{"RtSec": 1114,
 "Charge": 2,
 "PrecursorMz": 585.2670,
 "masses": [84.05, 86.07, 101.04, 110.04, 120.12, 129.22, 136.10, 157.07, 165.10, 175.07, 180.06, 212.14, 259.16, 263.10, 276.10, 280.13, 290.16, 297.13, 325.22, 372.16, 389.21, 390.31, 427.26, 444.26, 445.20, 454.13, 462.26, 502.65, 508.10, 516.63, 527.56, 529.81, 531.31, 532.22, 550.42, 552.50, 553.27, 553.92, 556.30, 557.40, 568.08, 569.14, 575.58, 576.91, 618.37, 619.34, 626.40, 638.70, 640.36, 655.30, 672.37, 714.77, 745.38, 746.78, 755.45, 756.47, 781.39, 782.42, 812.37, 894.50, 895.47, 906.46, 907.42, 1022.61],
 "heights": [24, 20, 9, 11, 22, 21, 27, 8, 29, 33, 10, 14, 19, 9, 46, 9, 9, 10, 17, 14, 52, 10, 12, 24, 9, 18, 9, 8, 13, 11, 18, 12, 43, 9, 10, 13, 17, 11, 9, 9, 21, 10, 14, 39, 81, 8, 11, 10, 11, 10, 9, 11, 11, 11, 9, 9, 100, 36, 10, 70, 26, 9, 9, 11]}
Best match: M(ox)QLYSSPGDR
Certainty: 99%
Modified residues: oxidation on M1 | Formula: C48H76N14O18S | Calculated mass: 1168.5183 Da | Precursor error: +1.0 ppm | Share of listed intensity explained: 56% | Bond coverage: 8 of 9 | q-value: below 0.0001 | Protein: Micronemal protein 4 (MIC4, Q9XZH7) | Taxon: Toxoplasma gondii | Measured neutral mass: 1168.519 Da | Residues whose order the peaks leave open: P7-G8
Peak assignments: {"y7": 781.39, "y6": 618.37, "y8": 894.50, "b3": 389.21, "b2": 276.10, "y5": 531.31, "y7+i": 782.42, "y1": 175.07, "imm. Y": 136.10, "y8+i": 895.47, "y4": 444.26, "a1": 120.12, "imm. L/I": 86.07, "b2-17": 259.16, "b3-17": 372.16, "y4-17": 427.26, "y9": 1022.61, "b3+i": 390.31, "y4+i": 445.20, "y5+i": 532.22, "y2": 290.16, "y6+i": 619.34}

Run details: The sample was obtained from Toxoplasma gondii. Digest: trypsin. Instrument = Orbitrap Eclipse. Low-resolution MS/MS; allow 0.5 m/z on fragment masses.